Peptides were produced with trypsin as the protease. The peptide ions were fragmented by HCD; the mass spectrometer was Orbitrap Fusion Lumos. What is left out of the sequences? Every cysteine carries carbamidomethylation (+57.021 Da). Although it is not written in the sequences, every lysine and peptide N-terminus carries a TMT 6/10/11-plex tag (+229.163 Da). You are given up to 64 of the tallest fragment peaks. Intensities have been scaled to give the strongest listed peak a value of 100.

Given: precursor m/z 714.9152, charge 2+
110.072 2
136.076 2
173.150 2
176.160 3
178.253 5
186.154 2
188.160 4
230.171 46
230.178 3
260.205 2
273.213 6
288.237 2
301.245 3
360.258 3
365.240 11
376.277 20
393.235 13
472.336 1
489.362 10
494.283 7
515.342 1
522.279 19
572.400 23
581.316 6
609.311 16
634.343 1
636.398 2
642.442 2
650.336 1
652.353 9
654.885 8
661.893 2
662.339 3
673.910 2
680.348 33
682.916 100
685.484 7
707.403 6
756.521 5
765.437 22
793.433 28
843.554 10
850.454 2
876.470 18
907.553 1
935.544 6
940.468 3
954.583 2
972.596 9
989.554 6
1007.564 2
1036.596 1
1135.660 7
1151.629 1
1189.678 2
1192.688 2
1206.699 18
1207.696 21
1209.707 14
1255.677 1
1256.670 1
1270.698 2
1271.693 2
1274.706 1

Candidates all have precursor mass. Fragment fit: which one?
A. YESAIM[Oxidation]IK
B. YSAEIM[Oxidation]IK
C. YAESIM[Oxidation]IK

Answer: A

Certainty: 0.99
What each peak is:
mz,ion
136.076,Imm-Y
230.171,cleaved tag
365.240,a1
376.277,y1
393.235,b1
472.336,y2-NH3
489.362,y2
494.283,a2
522.279,b2
572.400,y3-CH4SO
581.316,a3
609.311,b3
636.398,y3
652.353,a4
662.339,b4-H2O
680.348,b4
682.916,prec-CH4SO^2
685.484,y4-CH4SO
756.521,y5-CH4SO
765.437,a5
793.433,b5
843.554,y6-CH4SO
876.470,b6-CH4SO
907.553,y6
940.468,b6
972.596,y7-CH4SO
989.554,b7-CH4SO
1036.596,y7